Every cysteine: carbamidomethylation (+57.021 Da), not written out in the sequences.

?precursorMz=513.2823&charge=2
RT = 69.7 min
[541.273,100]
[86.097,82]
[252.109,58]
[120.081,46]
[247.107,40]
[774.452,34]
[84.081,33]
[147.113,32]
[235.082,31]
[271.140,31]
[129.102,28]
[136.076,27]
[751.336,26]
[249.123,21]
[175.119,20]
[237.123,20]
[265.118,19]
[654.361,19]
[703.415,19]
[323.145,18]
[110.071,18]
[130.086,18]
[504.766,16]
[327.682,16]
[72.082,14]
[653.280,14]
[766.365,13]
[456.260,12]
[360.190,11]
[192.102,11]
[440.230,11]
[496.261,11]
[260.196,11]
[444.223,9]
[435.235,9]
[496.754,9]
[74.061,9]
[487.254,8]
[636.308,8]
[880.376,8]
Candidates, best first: {"NHAAAGMLLK": "99%"}
Modified residues: none; Mass error: +1.2 ppm; Intensity explained: 51%; Bonds covered: 6 of 9; Neutral mass: 1024.550 Da; Order not fixed by the main ion series: A4-M7
Labelled peaks: 86.097 (Imm-L/I); 252.109 (b2); 774.452 (y8); 84.081 (Imm-K-NH3); 147.113 (y1); 235.082 (b2-NH3); 271.140 (internal AAAG); 129.102 (y1-H2O); 703.415 (y7); 323.145 (b3); 110.071 (Imm-H); 130.086 (y1-NH3); 504.766 (prec-NH3++); 653.280 (b7); 766.365 (b8); 456.260 (y9++); 440.230 (b9++); 260.196 (y2)

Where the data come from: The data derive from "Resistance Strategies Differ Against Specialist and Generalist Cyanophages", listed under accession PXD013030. Sample conditions: organism: Synechococcus; treatment: cyanophage infection. The proteins had been digested by trypsin. The instrument was Q Exactive, and the fragmentation method was HCD.